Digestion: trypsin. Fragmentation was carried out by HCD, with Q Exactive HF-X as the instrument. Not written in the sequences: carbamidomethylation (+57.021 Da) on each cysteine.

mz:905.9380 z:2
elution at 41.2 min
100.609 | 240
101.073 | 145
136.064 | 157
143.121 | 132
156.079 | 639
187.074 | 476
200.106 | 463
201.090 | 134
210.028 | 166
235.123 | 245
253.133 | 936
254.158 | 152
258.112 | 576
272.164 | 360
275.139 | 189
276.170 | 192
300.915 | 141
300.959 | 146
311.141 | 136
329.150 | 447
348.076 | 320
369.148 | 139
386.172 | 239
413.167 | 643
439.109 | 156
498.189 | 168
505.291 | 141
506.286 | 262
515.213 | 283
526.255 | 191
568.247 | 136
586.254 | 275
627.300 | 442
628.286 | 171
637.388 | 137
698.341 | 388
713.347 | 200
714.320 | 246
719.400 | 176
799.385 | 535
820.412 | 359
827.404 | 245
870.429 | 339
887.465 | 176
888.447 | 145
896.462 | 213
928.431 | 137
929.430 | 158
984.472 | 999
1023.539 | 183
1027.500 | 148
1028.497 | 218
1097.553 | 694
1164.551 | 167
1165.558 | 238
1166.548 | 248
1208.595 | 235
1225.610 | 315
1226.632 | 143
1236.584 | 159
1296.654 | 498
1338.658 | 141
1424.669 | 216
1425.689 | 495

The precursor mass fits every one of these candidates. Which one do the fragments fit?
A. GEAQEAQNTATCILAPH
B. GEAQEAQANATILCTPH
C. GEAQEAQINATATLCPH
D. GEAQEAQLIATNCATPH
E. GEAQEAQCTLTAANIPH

Answer C: GEAQEAQINATATLCPH. How many b and y ions match? 12 for A, 13 for B, 19 for C, 14 for D and 12 for E.

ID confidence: high
Fragment ions: 101.073 is immonium Q; 156.079 is y1; 187.074 is b2; 200.106 is int(AQ); 201.090 is int(EA); 235.123 is y2-H2O; 253.133 is y2; 258.112 is b3; 311.141 is int(EAQ-H2O); 329.150 is int(EAQ); 369.148 is b4-NH3; 386.172 is b4; 413.167 is y3; 498.189 is b5-NH3; 515.213 is b5; 526.255 is y4; 568.247 is b6-H2O; 586.254 is b6; 627.300 is y5; 698.341 is y6; 713.347 is y13++; 714.320 is b7; 799.385 is y7; 827.404 is b8; 870.429 is y8; 984.472 is y9; 1097.553 is y10; 1166.548 is b12-H2O; 1208.595 is y11-NH3; 1225.610 is y11; 1296.654 is y12; 1425.689 is y13